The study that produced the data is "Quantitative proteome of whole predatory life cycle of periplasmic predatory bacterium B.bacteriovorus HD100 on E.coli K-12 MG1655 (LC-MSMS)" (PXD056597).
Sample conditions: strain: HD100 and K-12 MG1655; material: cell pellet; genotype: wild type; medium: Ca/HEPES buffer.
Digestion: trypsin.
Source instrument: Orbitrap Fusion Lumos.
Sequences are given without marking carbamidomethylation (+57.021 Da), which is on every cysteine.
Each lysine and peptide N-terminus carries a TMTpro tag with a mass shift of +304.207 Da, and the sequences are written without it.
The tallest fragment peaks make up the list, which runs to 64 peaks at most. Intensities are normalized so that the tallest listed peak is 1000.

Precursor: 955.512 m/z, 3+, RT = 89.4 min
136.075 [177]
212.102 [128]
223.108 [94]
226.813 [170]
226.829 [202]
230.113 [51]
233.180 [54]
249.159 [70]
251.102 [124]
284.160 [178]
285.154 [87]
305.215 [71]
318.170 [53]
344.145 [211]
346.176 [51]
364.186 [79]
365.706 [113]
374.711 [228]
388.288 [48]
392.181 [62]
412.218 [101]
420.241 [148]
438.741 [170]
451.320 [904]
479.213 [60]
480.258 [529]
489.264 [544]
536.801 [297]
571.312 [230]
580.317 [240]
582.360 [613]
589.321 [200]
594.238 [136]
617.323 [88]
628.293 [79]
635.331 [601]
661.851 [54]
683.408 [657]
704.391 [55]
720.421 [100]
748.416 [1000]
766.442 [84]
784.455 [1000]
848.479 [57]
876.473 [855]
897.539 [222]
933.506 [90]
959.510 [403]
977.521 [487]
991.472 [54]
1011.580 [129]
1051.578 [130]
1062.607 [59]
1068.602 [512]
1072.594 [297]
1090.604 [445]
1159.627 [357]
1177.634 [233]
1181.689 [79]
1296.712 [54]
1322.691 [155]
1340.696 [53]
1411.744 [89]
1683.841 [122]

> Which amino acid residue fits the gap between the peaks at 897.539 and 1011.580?
Between the peaks lies a gap of 114.041, matching asparagine (N), for which the residue mass is 114.043.

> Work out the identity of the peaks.
y1+ 451.320
y2+ 582.360
y3+ 683.408
y4+ 784.455
y5+ 897.539
y6+ 1011.580
y7+ 1068.602
y8+ 1181.689
y9+ 1296.712
y10+ 1411.744
b1+ 420.241
b3+ 635.331
b4+ 748.416
b5+ 876.473
b6+ 977.521
b7+ 1090.604
b8+ 1177.634
b9+ 1340.696
b12+ 1683.841
y4-H2O+ 766.442
y7-NH3+ 1051.578
b3-H2O+ 617.323
b6-H2O+ 959.510
b7-H2O+ 1072.594
b8-H2O+ 1159.627
b9-H2O+ 1322.691
a4+ 720.421
a5+ 848.479
a7+ 1062.607
internal QT-H2O 212.102
internal SY-CO 223.108
internal QT 230.113
internal SY 251.102
internal IGN 285.154
internal LDD 344.145
internal ISY-H2O 346.176
internal ISY 364.186
internal YLD 392.181
internal SYLD 479.213
imm(Y) 136.075
whole tag 305.215

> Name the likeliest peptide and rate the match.
- DNTLQTISYLDDIGNLTTMK [near certain]

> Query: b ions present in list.
b1, b3, b4, b5, b6, b7, b8, b9 and b12.

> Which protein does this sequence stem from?
Outer membrane lipoprotein carrier protein (lolA, Q6MGT0), residues 169 to 188.

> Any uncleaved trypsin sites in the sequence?
No site was missed.